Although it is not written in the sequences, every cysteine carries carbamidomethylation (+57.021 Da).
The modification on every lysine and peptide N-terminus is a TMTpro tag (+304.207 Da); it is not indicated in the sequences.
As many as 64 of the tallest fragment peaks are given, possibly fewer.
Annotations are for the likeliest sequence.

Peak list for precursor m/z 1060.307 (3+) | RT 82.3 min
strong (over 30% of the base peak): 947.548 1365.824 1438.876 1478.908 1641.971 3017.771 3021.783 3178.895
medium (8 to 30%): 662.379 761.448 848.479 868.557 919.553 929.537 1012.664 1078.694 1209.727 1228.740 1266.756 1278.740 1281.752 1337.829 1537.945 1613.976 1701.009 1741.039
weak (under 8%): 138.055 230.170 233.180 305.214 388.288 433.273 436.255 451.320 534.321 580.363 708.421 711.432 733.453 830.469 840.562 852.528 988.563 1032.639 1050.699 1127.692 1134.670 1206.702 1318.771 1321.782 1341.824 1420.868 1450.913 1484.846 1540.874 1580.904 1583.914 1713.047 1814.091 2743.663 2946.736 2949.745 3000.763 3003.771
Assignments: 451.320 -> y1; 580.363 -> y2; 1012.664 -> y3; 1127.692 -> y4; 1228.740 -> y5; 1341.824 -> y6; 1438.876 -> y7; 1537.945 -> y8; 1701.009 -> y9; 1814.091 -> y10; 2743.663 -> y16; 436.255 -> b1; 868.557 -> b2; 1078.694 -> b4; 1209.727 -> b5; 1266.756 -> b6; 1365.824 -> b7; 1478.908 -> b8; 1641.971 -> b9; 1741.039 -> b10; 919.553 -> b11++; 1420.868 -> y7-H2O; 711.432 -> y7-NH3++; 840.562 -> a2; 1050.699 -> a4; 1337.829 -> a7; 1450.913 -> a8; 1613.976 -> a9; 1713.047 -> a10; 3178.895 -> p; 988.563 -> internal-PLTDKE; 305.214 -> tag ion
Interpretation: MKPLMGVIYVPLTDKEK, 0.99
Monoisotopic mass: 3177.9016 Da | Matched intensity: 69% | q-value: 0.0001 | Neutral mass: 3177.899 Da

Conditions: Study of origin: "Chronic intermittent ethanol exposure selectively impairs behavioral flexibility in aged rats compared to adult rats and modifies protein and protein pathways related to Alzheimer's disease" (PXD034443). The biological source of the sample is Rattus norvegicus. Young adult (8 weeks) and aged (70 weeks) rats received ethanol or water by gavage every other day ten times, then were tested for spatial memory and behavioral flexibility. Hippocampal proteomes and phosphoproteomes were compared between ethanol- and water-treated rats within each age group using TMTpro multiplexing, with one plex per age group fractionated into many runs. Conditions of this sample: material: hippocampus; time: aged (70 weeks old at start); tmt mix: ethanol gavage and water gavage rats; fraction: 3. Digestion enzyme: trypsin. Spectrometer: Q Exactive HF.